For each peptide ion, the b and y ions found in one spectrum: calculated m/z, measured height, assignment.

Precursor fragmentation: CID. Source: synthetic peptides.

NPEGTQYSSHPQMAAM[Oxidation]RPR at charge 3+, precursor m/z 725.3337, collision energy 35
212.103/1 = b2|272.172/1 = y2|288.158/1 = y4^2+|
341.146/5 = b3|359.195/1 = y6^2+|398.167/2 = b4|
424.715/3 = y7^2+|428.273/2 = y3|499.215/4 = b5|
537.271/10 = y9^2+|551.233/1 = b10^2+|575.308/2 = y4|
605.800/9 = y10^2+|627.273/8 = b6|646.345/4 = y5|
649.316/49 = y11^2+|692.832/23 = y12^2+|729.309/1 = b13^2+|
774.364/48 = y13^2+|790.337/3 = b7|800.346/1 = b15^2+|
838.393/23 = y14^2+|848.423/1 = y7|877.369/2 = b8|
888.917/24 = y15^2+|917.428/100 = y16^2+|964.401/2 = b9|
976.482/1 = y8|981.949/18 = y17^2+|1000.441/1 = b18^2+|
1030.475/2 = y18^2+|1073.534/1 = y9|1101.460/3 = b10|
1210.593/1 = y10|1297.625/1 = y11

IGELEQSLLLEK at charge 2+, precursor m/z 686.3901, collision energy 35
276.155/18 = y2|300.155/38 = b3|389.239/48 = y3|
413.239/21 = b4|480.274/3 = y8^2+|502.324/48 = y4|
536.816/4 = y9^2+|542.282/17 = b5|601.337/14 = y10^2+|
615.408/25 = y5|629.848/18 = y11^2+|670.341/23 = b6|
702.440/54 = y6|757.373/9 = b7|830.498/88 = y7|
870.457/20 = b8|959.541/100 = y8|983.541/29 = b9|
1072.625/48 = y9|1096.625/20 = b10|1201.667/12 = y10|
1225.667/16 = b11|1258.689/18 = y11

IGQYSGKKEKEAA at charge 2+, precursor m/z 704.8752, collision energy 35
290.135/1 = y3|299.171/9 = b3|367.695/1 = b7^2+|
418.230/9 = y4|430.745/1 = y8^2+|462.235/6 = b4|
474.261/1 = y9^2+|496.264/1 = b9^2+|547.272/7 = y5|
549.267/2 = b5|555.793/7 = y10^2+|560.311/25 = b10^2+|
606.288/5 = b6|619.822/8 = y11^2+|624.833/47 = b11^2+|
648.333/32 = y12^2+|660.351/100 = b12^2+|675.367/16 = y6|
734.383/5 = b7|803.462/3 = y7|860.484/15 = y8|
862.478/7 = b8|947.516/24 = y9|991.521/10 = b9|
1110.579/12 = y10|1119.616/8 = b10|1248.658/1 = b11|
1295.659/1 = y12

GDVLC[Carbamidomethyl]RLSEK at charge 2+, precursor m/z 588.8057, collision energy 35
173.056/1 = b2|272.124/6 = b3|276.155/2 = y2|
351.174/1 = b6^2+|363.187/5 = y3|385.208/1 = b4|
396.705/2 = y6^2+|407.716/1 = b7^2+|451.232/1 = b8^2+|
453.247/10 = y7^2+|476.271/3 = y4|502.781/100 = y8^2+|
515.753/1 = b9^2+|545.239/1 = b5|560.295/3 = y9^2+|
632.373/5 = y5|701.340/6 = b6|792.403/21 = y6|
814.424/8 = b7|901.456/10 = b8|905.487/10 = y7|
1004.556/1 = y8|1030.499/21 = b9

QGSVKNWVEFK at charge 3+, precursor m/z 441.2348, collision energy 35
147.113/4 = y1|186.087/1 = b2|212.116/1 = y3^2+|
250.645/1 = b5^2+|261.650/5 = y4^2+|273.119/5 = b3|
294.181/100 = y2|354.689/30 = y5^2+|372.188/4 = b4|
400.706/4 = b7^2+|411.711/14 = y6^2+|423.224/66 = y3|
450.240/2 = b8^2+|475.758/21 = y7^2+|500.283/5 = b5|
514.762/17 = b9^2+|522.292/56 = y4|525.293/4 = y8^2+|
568.809/9 = y9^2+|588.296/11 = b10^2+|597.319/17 = y10^2+|
614.326/1 = b6|708.372/20 = y5|800.405/1 = b7|
822.414/9 = y6|899.473/1 = b8|950.509/1 = y7|
1028.516/1 = b9